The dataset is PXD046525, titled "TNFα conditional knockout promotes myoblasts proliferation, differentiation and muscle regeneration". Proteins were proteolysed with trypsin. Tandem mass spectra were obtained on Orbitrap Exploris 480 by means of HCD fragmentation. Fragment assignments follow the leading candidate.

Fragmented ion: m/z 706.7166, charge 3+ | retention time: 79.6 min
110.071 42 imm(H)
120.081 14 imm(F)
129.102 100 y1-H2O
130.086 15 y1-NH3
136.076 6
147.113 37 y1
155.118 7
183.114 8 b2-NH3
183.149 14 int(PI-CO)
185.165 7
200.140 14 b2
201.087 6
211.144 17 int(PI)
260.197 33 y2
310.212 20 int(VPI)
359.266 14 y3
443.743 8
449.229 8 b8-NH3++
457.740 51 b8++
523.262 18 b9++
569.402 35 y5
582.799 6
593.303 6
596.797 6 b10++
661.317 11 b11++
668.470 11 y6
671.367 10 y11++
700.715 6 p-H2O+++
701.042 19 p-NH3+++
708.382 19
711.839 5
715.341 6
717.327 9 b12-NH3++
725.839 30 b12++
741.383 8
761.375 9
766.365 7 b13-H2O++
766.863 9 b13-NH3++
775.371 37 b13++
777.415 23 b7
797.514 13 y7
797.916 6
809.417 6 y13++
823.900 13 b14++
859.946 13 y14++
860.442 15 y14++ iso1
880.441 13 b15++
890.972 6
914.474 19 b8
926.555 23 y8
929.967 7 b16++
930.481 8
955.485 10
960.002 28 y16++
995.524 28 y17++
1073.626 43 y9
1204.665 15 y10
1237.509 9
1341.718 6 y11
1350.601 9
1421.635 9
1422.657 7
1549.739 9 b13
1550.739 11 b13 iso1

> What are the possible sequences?
KASITFEHMFEEVPIVIK 99%